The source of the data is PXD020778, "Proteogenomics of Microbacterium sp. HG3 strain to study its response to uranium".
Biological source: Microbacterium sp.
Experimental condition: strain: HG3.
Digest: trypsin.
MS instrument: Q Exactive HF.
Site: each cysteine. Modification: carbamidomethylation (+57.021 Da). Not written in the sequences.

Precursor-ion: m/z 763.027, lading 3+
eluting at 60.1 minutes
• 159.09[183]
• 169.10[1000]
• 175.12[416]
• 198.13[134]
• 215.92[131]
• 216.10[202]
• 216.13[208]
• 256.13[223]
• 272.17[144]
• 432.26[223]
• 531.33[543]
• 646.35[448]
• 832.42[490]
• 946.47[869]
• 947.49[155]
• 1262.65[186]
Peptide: PASQFSEDYTSKNWDVSGLR (0.90)
Modifications: none | Matched intensity: 90% | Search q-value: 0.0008 | Neutral mass: 2286.059 Da | Order not fixed by the main ion series: P1-A2, Q4-Y9, T10-K12, S17-L19
Explained peaks: immonium W (159.09); b2 (169.10); y1 (175.12); internal-SQ (216.10); internal-SK (216.13); b3 (256.13); y4 (432.26); y5 (531.33); y6 (646.35); y7 (832.42); y8 (946.47); y11 (1262.65)